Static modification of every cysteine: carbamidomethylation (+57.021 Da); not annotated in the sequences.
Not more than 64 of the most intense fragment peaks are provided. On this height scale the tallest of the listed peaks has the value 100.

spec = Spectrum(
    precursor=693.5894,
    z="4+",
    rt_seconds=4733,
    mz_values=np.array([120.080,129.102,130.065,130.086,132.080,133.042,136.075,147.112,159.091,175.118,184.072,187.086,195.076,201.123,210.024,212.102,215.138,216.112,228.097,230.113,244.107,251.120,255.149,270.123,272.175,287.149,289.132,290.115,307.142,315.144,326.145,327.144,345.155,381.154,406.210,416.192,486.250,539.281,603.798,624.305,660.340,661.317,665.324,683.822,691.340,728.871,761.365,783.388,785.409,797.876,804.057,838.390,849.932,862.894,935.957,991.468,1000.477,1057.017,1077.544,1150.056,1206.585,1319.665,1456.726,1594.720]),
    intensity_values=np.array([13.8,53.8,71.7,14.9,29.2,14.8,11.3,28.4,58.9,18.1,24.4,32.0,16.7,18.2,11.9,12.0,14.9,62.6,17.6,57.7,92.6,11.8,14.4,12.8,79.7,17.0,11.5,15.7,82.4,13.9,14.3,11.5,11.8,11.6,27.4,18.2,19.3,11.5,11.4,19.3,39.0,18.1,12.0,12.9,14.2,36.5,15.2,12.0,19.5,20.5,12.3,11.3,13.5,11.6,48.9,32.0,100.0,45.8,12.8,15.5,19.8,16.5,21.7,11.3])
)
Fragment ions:
147.112: y1 +K
307.142: y2 +C
406.210: y3 +V
691.340: y6 +EGV
1077.544: y9 +MRV
539.281: y9^2+
1206.585: y10 +E
603.798: y10^2+
1319.665: y11 +L
660.340: y11^2+
1456.726: y12 +H
728.871: y12^2+
486.250: y12^3+
785.409: y13^2+ +L
849.932: y14^2+ +E
935.957: y16^2+ +GD
624.305: y16^3+
1000.477: y17^2+ +E
1057.017: y18^2+ +I
1150.056: y19^2+ +W
244.107: b2 +GW
345.155: b3 +T
991.468: b16^2+
661.317: b16^3+
129.102: y1-18
130.086: y1-17
289.132: y2-18
290.115: y2-17
327.144: b3-18
216.112: a2
212.102: TQ-18 internal
230.113: TQ internal
287.149: QW-28 internal
315.144: QW internal
416.192: WTQ internal
133.042: imm C(cam)
159.091: imm W
Top candidate: GWTQWIEGDELHLEMRVEGVVCK [99%]
Modifications: only the fixed ones
Molecular formula: C122H187N33O37S2
Precursor mass error: +2.8 ppm
Intensity explained: 67%
Bonds covered: 17 of 22
From protein: Retinol-binding protein 1 (RBP1, P09455)
Precursor neutral mass: 2770.328 Da

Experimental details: Material from Homo sapiens was analysed. The proteins underwent trypsin digestion. The technique used to fragment the peptides was HCD.